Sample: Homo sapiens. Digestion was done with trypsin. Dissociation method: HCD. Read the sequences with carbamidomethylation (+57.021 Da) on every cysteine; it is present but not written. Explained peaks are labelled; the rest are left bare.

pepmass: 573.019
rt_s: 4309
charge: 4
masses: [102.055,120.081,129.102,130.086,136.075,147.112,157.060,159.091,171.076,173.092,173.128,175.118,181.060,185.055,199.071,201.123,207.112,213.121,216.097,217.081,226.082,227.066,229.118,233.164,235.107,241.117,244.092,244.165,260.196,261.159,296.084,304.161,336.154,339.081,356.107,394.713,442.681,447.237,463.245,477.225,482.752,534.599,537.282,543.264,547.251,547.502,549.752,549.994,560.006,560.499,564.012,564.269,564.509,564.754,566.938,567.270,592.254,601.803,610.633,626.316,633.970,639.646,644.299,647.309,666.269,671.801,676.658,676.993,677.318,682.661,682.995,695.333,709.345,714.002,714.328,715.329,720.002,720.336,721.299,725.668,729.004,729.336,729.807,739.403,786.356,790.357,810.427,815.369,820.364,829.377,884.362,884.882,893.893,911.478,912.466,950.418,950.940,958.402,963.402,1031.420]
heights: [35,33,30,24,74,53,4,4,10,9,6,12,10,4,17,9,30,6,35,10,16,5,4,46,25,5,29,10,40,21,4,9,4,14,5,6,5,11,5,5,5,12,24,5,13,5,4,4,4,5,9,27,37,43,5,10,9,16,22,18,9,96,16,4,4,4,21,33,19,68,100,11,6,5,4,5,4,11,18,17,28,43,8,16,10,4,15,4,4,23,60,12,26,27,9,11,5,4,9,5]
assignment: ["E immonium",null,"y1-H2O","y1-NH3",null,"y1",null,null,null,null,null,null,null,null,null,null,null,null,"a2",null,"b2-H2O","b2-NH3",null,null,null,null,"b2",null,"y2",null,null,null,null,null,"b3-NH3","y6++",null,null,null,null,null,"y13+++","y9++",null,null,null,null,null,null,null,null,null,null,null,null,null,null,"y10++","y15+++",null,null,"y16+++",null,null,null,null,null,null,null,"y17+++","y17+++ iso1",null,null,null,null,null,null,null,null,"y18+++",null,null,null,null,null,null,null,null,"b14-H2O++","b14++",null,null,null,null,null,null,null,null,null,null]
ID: NEESLDRNEEGLDRNEEIK (prob. 0.99)
Modifications: none; Intensity explained: 38%; Bond coverage: 11 of 18; Protein's organism: Homo sapiens; Precursor neutral mass: 2288.047 Da; Residues whose order the peaks leave open: L5-D6, R7-E9, G11-D13, N15-E17